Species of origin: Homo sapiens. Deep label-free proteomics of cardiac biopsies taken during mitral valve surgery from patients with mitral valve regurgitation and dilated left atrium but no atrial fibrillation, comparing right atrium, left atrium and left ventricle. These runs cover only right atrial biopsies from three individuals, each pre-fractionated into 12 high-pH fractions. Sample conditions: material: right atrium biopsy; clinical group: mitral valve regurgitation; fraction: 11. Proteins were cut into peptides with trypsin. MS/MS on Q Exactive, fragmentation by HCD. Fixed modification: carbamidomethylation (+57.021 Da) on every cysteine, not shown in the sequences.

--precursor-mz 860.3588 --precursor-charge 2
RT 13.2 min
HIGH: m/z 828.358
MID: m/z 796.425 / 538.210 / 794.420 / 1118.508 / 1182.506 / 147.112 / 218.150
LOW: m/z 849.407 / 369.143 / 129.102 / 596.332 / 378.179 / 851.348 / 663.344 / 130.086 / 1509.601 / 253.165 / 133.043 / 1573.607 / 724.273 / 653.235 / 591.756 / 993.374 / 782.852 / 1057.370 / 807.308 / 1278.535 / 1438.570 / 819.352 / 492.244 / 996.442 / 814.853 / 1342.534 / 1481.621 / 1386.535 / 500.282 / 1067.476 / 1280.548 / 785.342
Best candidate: LRETYGEM[Oxidation]ADCCAK (prob. 99%)
Modified residues: oxidation on M8
Elemental formula: C68H110N20O26S3
Intensity explained: 80%
Protein match: Albumin (ALB, P02768)
Protein positions: 104-117
Observed mass: 1718.703 Da
Peptide ends: one end was not made by the enzyme
Stretches of unproven order: L1-T4, G6-E7
Marked peaks:
- 147.11: y1
- 218.15: y2
- 378.18: y3
- 538.21: y4
- 653.24: y5
- 724.27: y6
- 1057.37: y9
- 500.28: b4
- 663.34: b5
- 849.41: b7
- 996.44: b8
- 1067.48: b9
- 1182.51: b10
- 591.76: b10++
- 1342.53: b11
- 1573.61: b13
- 129.10: y1-H2O
- 130.09: y1-NH3
- 807.31: y7-CH4SO
- 993.37: y9-CH4SO
- 1386.54: y12-CH4SO
- 253.17: b2-NH3
- 1118.51: b10-CH4SO
- 1278.54: b11-CH4SO
- 1438.57: b12-CH4SO
- 1509.60: b13-CH4SO
- 828.36: prec-CH4SO++
- 851.35: prec-H2O++
- 133.04: imm. C(cam)